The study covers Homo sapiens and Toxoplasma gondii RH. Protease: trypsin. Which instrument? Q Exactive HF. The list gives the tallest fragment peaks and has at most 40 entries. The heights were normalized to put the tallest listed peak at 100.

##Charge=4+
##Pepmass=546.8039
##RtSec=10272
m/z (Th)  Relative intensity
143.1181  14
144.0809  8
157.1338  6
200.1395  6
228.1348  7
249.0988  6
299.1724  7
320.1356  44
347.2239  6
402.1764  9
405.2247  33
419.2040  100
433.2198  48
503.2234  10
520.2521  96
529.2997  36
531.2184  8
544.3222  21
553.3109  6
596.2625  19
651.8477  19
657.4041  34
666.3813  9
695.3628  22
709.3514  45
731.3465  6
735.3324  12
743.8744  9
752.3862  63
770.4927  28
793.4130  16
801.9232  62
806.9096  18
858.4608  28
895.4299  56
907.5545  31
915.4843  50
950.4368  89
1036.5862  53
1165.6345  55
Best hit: GIAINLVNSHEEHLLQQIR
Est. probability: 99%
Mods: none
Error: +2.5 ppm
Matched intensity: 44%
Bonds covered: 12 of 18
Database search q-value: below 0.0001
Species: Toxoplasma gondii
Residues whose order the peaks leave open: G1-I4, Q16-R19
Annotation: 143.1181 a2, 200.1395 internal IN-CO, 228.1348 internal IN, 299.1724 internal AIN, 544.3222 y4, 651.8477 y10++, 657.4041 y5, 695.3628 y11++, 743.8744 y12-NH3++, 752.3862 y12++, 770.4927 y6, 793.4130 y13-NH3++, 801.9232 y13++, 858.4608 y14++, 907.5545 y7, 915.4843 y15++, 1036.5862 y8, 1165.6345 y9